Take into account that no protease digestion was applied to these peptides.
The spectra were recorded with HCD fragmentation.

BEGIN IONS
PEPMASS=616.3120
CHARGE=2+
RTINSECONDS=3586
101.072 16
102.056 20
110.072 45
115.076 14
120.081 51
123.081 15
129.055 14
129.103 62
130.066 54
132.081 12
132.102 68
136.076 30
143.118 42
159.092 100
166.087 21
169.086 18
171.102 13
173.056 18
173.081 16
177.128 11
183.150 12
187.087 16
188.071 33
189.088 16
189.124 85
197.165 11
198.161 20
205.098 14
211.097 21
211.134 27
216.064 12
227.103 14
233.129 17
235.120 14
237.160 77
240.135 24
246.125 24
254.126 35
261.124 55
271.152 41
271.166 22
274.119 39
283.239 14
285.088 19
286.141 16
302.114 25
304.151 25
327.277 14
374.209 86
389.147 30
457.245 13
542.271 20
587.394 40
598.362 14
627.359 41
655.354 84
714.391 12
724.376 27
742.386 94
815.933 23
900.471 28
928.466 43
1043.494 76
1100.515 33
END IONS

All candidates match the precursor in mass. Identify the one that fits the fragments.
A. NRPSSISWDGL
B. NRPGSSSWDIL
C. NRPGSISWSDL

NRPSSISWDGL, option A. b and y ions that find a matching peak: 10 for A, 3 for B and 3 for C.

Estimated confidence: confident
Identified fragments:
- 132.10: y1
- 159.09: imm. W
- 189.12: y2
- 254.13: b2-NH3
- 271.15: b2
- 286.14: y3-H2O
- 304.15: y3
- 389.15: internal SWD
- 542.27: b5
- 627.36: a6
- 655.35: b6
- 714.39: a7
- 724.38: b7-H2O
- 742.39: b7
- 900.47: a8
- 928.47: b8
- 1043.49: b9
- 1100.52: b10